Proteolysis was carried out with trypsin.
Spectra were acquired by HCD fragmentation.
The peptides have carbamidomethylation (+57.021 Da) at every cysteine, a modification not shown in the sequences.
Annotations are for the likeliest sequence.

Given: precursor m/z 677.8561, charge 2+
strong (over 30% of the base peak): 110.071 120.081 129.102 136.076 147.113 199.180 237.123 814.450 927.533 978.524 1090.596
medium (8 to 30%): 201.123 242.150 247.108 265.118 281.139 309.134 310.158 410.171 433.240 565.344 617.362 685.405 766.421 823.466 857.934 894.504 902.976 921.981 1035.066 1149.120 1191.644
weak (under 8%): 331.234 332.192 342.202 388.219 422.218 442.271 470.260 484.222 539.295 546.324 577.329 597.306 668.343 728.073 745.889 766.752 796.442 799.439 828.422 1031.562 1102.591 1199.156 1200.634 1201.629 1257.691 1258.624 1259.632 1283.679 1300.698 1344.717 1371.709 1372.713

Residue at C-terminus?
Lysine (K).

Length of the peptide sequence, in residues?
Number of residues: 9.

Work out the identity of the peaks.
129.10 is y1-H2O; 136.08 is immonium Y; 147.11 is y1; 237.12 is a2; 247.11 is b2-H2O; 265.12 is b2; 331.23 is y3; 410.17 is b3-H2O; 597.31 is int(LEK[Biotin]); 668.34 is int(LEK[Biotin]A); 685.41 is y4; 796.44 is y5-H2O; 814.45 is y5; 927.53 is y6; 1090.60 is y7; 1191.64 is y8

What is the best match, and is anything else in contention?
YTYLEK[Biotin]AIK
Confidence: 0.90

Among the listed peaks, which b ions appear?
b2.

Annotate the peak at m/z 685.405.
The peak at m/z 685.405 is assigned to y4, which represents the last 4 residues (KAIK), charge 1+.